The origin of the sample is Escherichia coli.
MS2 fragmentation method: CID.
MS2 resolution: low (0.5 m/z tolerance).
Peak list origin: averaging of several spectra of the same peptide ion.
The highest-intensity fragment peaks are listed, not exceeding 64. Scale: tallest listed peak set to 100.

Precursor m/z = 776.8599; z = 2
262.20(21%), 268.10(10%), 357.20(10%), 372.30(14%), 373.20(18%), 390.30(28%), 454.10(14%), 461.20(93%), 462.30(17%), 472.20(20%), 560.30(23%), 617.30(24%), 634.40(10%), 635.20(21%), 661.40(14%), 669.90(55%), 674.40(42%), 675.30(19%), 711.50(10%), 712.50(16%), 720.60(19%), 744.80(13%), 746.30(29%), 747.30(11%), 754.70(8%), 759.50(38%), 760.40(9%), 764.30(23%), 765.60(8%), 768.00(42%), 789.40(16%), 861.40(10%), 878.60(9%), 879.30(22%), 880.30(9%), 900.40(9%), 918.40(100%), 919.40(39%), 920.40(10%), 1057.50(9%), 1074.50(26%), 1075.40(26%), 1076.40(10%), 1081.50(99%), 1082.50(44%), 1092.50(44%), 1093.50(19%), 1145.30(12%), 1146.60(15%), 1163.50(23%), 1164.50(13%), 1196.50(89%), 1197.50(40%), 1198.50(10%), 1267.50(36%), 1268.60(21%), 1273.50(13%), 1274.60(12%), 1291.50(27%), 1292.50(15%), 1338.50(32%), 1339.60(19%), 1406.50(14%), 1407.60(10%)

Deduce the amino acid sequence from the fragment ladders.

The neutral mass calculated from the precursor m/z 776.8599 and charge 2+ is 1551.705 Da.

With water plus a proton (19.018) as the starting point, the y ladder from the C-terminus reads:
y2 262.20: +243.18 = a gap that may be D + K/Q, or E + N, or G + W, or R + S (this step gives no order)
y3 390.30: +128.10 = K/Q
y4 461.20: +70.90 = A
y5 560.30: +99.10 = V
y6 674.40: +114.10 = N
y7 789.40: +115.00 = D
y8 918.40: +129.00 = E
y9 1081.50: +163.10 = Y
y10 1196.50: +115.00 = D
y11 1267.50: +71.00 = A
y12 1338.50: +71.00 = A
The whole peptide (MH+) lies 214.21 above the last y ion, matching a gap that may be D + V, or L/I + T (this step gives no order)

Reading from the N-terminal end, the b series starts at a proton (1.007):
b? 357.20: +356.19 = a gap, not read here
b? 472.20: +115.00 = D
b? 635.20: +163.00 = Y
b? 764.30: +129.10 = E
b? 879.30: +115.00 = D
b? 1092.50: +213.20 = a gap that may be G + R, or N + V (this step gives no order)
b? 1163.50: +71.00 = A
b? 1291.50: +128.00 = K/Q
b? 1406.50: +115.00 = D
Spacing between the final b ion and MH+ minus water: 128.20 = K/Q

Sequence with mass gaps: (214.21 Da)AADYEDNVA(K/Q)D(K/Q).

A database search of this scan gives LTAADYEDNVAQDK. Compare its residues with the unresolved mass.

Gap 214.21 -> LT (214.132)
Total: 1551.705 Da calculated, 1551.705 Da from the precursor.

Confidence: very strong
Ion assignments: 262.20 y_2, 268.10 b_3-H2O, 357.20 b_4, 373.20 y_3-NH3, 390.30 y_3, 461.20 y_4, 462.30 y_4 isotope, 472.20 b_5, 560.30 y_5, 617.30 b_6-H2O, 634.40 y_11++, 635.20 b_6, 669.90 y_12++, 674.40 y_6, 675.30 y_6 isotope, 720.60 y_13++, 746.30 b_7-H2O, 747.30 b_7-H2O isotope, 764.30 b_7, 768.00 precursor-H2O++, 789.40 y_7, 861.40 b_8-H2O, 879.30 b_8, 880.30 b_8 isotope, 900.40 y_8-H2O, 918.40 y_8, 919.40 y_8 isotope, 1074.50 b_10-H2O, 1075.40 b_10-NH3, 1076.40 b_10-NH3 isotope, 1081.50 y_9, 1082.50 y_9 isotope, 1092.50 b_10, 1093.50 b_10 isotope, 1163.50 b_11, 1164.50 b_11 isotope, 1196.50 y_10, 1197.50 y_10 isotope, 1267.50 y_11, 1268.60 y_11 isotope, 1273.50 b_12-H2O, 1274.60 b_12-H2O isotope, 1291.50 b_12, 1292.50 b_12 isotope, 1338.50 y_12, 1339.60 y_12 isotope, 1406.50 b_13, 1407.60 b_13 isotope